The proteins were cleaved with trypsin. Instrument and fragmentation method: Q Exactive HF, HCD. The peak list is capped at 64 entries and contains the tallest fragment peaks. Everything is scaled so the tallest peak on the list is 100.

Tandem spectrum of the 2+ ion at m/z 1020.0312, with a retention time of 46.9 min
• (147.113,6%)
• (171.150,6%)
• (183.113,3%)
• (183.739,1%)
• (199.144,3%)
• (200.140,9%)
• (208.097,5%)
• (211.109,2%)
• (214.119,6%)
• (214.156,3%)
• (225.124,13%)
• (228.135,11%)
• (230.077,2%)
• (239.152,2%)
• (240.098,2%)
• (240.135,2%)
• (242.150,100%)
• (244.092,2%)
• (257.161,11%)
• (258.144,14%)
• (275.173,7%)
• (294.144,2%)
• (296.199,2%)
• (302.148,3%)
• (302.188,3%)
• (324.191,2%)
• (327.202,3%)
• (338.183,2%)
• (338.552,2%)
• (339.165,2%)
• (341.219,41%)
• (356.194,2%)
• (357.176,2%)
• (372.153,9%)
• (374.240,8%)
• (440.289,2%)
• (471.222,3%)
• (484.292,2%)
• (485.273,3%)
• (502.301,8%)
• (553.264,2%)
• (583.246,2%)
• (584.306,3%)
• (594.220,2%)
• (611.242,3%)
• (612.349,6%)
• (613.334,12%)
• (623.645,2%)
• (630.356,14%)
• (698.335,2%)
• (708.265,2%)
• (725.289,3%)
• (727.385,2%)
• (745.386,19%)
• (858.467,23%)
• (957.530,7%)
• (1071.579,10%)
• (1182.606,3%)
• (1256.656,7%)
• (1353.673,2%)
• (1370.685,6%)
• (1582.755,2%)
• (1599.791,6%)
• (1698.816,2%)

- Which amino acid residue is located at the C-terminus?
  K = lysine.

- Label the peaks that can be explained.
  147.113: y1 +K
275.173: y2 +Q
374.240: y3 +V
502.301: y4 +Q
630.356: y5 +Q
745.386: y6 +D
858.467: y7 +L
957.530: y8 +V
1071.579: y9 +N
1256.656: y11 +GQ
1370.685: y12 +N
1599.791: y14 +ND
1698.816: y15 +V
242.150: b2 +IQ
341.219: b3 +V
440.289: b4 +V
257.161: y2-H2O
258.144: y2-NH3
485.273: y4-NH3
613.334: y5-NH3
727.385: y6-H2O
1182.606: y10-NH3
1353.673: y12-NH3
1582.755: y14-NH3
225.124: b2-NH3
324.191: b3-NH3
214.156: a2
171.150: internal VV-CO
199.144: internal VV
200.140: internal QV-CO
214.119: internal VN
228.135: internal QV
230.077: internal ND
244.092: internal DQ
327.202: internal QVV
356.194: internal QQV
357.176: internal LDQ
372.153: internal DQQ
471.222: internal DQQV

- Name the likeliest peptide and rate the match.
  IQVVNDNGQNVLDQQVQK (0.99)